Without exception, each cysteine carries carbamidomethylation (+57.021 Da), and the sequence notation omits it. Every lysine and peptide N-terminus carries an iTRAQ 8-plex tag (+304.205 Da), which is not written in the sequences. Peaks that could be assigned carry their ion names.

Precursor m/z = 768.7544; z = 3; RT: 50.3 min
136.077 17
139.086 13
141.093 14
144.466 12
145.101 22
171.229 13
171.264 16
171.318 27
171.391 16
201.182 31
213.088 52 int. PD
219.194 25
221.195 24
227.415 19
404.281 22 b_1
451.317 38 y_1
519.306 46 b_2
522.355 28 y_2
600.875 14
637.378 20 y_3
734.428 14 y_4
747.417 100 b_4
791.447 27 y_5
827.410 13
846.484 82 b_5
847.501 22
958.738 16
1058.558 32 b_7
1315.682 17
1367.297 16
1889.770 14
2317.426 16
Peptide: VDIDVPDVNIEGPDAK
Posterior probability: 50%
Close rivals: VDVEVPDVNIEGPDAK - 40%
More than one sequence is compatible with the scan.
Observed mass: 2303.241 Da

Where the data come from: Sample: Capra hircus. Recorded for this sample: strain: Anhui white goat; material: ovary; itraq mix: prepubertal and pubertal ovaries. Digestion: trypsin. The mass spectrometer was Q Exactive HF.